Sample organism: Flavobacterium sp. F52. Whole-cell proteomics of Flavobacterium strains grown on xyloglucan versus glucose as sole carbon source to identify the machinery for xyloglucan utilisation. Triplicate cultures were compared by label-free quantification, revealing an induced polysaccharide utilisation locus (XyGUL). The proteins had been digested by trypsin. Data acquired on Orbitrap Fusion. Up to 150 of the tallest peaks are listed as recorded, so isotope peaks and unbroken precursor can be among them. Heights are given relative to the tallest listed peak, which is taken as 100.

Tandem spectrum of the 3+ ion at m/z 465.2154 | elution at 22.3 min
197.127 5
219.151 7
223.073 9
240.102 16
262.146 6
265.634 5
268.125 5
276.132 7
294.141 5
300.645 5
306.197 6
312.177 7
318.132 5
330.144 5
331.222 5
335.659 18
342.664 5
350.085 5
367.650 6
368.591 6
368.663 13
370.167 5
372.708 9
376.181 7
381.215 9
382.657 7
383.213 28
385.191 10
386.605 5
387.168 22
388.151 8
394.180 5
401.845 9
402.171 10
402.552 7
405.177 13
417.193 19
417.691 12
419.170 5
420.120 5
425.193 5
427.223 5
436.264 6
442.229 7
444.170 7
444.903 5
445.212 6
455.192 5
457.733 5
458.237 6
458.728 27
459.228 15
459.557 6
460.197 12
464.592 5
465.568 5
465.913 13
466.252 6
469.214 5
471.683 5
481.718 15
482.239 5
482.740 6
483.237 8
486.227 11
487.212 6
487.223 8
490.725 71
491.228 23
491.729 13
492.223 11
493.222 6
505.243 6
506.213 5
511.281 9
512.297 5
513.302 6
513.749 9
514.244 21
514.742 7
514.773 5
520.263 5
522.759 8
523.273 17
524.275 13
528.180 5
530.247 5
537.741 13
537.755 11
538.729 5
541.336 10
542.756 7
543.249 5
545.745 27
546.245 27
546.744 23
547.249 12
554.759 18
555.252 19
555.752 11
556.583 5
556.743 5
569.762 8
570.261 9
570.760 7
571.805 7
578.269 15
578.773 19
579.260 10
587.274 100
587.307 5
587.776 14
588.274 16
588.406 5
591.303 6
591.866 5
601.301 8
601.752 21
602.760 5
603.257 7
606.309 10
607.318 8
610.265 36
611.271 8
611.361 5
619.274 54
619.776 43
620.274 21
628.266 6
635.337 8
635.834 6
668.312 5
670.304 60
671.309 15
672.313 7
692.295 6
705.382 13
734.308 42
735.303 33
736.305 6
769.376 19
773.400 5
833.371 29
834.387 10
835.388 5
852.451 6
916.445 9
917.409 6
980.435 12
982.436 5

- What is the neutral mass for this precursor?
  1392.624 Da = 3 × (m/z − 1.00728).

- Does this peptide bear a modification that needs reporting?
  Yes. Modification list: oxidation on M7 and oxidation on M9.

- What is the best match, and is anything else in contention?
  GVEQFVM(+15.99)GM(+15.99)AHR (prob. 99%)

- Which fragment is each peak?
  - 312.177: y2
- 383.213: y3
- 530.247: y4
- 265.634: y4^2+
- 587.274: y5
- 294.141: y5^2+
- 734.308: y6
- 367.650: y6^2+
- 833.371: y7
- 417.193: y7^2+
- 980.435: y8
- 490.725: y8^2+
- 554.759: y9^2+
- 619.274: y10^2+
- 610.265: b11^2+
- 466.252: y4-CH4SO
- 523.273: y5-CH4SO
- 670.304: y6-CH4SO
- 335.659: y6-CH4SO^2+
- 769.376: y7-CH4SO
- 385.191: y7-CH4SO^2+
- 916.445: y8-CH4SO
- 458.728: y8-CH4SO^2+
- 522.759: y9-CH4SO^2+
- 546.245: y9-NH3^2+
- 268.125: b3-H2O
- 543.249: b5-H2O
- 601.752: b11-NH3^2+
- 387.168: int(EQF-H2O)
- 394.180: int(FVM(+15.99))
- 405.177: int(EQF)
- 417.691: y7^2+ isotope
- 459.228: y8-CH4SO^2+ isotope
- 491.228: y8^2+ isotope
- 491.729: y8^2+ 2nd isotope
- 546.744: y9-NH3^2+ isotope
- 547.249: y9-NH3^2+ 2nd isotope
- 588.274: y5 isotope
- 619.776: y10^2+ isotope
- 620.274: y10^2+ 2nd isotope
- 671.309: y6-CH4SO isotope
- 672.313: y6-CH4SO 2nd isotope

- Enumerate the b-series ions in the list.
  b11.

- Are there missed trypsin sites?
  It has none.